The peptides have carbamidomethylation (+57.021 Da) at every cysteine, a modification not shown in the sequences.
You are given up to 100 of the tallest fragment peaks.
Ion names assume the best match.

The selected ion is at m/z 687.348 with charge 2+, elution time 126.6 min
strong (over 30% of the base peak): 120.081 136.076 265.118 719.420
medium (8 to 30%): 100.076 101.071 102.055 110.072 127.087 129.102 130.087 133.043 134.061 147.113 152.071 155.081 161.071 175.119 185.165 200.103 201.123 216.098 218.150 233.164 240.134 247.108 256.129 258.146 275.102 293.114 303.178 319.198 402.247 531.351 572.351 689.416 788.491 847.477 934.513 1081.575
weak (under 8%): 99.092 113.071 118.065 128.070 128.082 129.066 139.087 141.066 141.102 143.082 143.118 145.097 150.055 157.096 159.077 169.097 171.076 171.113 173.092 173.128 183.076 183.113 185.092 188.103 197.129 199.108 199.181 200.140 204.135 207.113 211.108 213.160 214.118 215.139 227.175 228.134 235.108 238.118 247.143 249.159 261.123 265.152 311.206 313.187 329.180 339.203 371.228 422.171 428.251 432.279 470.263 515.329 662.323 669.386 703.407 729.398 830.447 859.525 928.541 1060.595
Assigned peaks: 175.119 (y1 +R) | 303.178 (y2 +Q) | 402.247 (y3 +V) | 515.329 (y4 +L) | 572.351 (y5 +G) | 719.420 (y6 +F) | 847.477 (y7 +Q) | 934.513 (y8 +S) | 1081.575 (y9 +F) | 293.114 (b2 +EY) | 830.447 (y7-NH3) | 275.102 (b2-H2O) | 422.171 (b3-H2O) | 102.055 (a1) | 265.118 (a2) | 101.071 (Q immonium) | 120.081 (F immonium) | 136.076 (Y immonium)
Best candidate: EYFSQFGLVQR [99%]
PTMs: none
Elemental formula: C64H92N16O18
Matched intensity: 39%
Bonds covered: 9 of 10
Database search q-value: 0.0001
Taxon: Taeniopygia guttata
Observed mass: 1372.681 Da
Order taken from the database: E1-Y2

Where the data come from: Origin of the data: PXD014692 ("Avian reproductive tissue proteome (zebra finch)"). The sample under study is from Taeniopygia guttata. The protein sample was treated with trypsin for digestion. Instrument: Q Exactive; fragmentation: HCD.